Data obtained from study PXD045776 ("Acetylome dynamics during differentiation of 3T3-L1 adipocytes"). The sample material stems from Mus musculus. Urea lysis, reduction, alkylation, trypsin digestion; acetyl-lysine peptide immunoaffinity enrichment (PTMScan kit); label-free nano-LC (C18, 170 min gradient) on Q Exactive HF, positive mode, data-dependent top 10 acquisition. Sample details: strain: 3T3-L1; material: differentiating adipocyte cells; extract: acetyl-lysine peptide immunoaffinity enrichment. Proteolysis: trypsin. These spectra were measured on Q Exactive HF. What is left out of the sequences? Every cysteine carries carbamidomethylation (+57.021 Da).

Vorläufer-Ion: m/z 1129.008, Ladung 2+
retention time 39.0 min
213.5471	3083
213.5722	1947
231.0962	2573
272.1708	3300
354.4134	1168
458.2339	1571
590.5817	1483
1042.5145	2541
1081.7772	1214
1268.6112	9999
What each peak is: 272.1708 is y2+ +PR, 458.2339 is y4+ +GE, 1042.5145 is y9+, 1268.6112 is y11+ +PE, 231.0962 is b2+ +TE
Best hit: TEVQTDDAEPEPTESK[Acetyl]GEPR [0.90]
Bond coverage: 5 of 19 | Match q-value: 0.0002 | Neutral mass: 2256.001 Da | Order not fixed by the main ion series: T1-E2, V3-E9, P10-E11, P12-K16, G17-E18, P19-R20